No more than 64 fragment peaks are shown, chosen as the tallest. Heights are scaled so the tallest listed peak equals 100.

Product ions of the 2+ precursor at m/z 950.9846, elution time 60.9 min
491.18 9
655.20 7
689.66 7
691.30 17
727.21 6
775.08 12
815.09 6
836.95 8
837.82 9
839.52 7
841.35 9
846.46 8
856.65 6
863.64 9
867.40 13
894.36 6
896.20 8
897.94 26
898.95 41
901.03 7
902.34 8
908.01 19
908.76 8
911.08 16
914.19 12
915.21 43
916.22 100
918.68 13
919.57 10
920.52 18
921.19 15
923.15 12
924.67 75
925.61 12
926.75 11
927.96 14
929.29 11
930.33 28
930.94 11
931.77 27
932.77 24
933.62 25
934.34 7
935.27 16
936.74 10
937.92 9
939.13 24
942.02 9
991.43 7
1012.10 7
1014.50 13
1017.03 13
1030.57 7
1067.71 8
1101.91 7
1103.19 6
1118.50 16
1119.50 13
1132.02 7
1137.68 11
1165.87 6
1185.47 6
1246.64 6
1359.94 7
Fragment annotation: 491.18 y5 | 655.20 b6 | 691.30 y7 | 933.62 y9 | 942.02 prec-H2O²⁺ | 1118.50 y11 | 1119.50 y11 iso1 | 1246.64 y12
Proposed sequence: (cam)-GLQDALQGQELSLGEASK
Certainty: 35%
Neutral mass: 1899.955 Da

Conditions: Proteins were cut into peptides with trypsin. Frag. method: CID. The fragment scans are low resolution (about ±0.5 m/z).